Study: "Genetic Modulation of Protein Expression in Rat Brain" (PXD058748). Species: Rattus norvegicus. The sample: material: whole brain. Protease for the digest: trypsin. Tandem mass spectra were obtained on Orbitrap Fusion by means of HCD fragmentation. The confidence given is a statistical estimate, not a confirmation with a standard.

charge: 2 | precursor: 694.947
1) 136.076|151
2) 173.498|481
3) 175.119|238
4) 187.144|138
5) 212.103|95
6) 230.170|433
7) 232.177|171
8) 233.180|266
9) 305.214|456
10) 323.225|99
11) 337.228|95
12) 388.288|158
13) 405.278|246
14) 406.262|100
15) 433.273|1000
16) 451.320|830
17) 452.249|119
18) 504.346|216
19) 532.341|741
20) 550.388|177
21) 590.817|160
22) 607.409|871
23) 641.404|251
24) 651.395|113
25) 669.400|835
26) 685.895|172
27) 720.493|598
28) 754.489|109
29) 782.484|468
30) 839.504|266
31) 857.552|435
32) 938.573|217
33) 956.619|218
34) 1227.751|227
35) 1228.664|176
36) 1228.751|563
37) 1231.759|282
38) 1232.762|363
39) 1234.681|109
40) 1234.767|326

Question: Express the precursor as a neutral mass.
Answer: A neutral mass of 1387.879 Da follows from (m/z − 1.00728) × 2.

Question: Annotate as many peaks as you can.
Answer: 451.320 y1; 550.388 y2; 607.409 y3; 720.493 y4; 857.552 y5; 956.619 y6; 433.273 b1; 532.341 b2; 669.400 b3; 782.484 b4; 839.504 b5; 938.573 b6; 651.395 b3-18; 405.278 a1; 504.346 a2; 641.404 a3; 754.489 a4; 305.214 tag ion

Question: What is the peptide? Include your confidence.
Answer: (+304.21)-QVHLGVK(+304.21)
P(correct): 99%

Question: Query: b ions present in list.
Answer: b1, b2, b3, b4, b5 and b6.

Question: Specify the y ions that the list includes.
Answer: y1, y2, y3, y4, y5 and y6.

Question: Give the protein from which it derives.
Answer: Carboxypeptidase M (Cpm, A6IGT0), residues 310 to 316.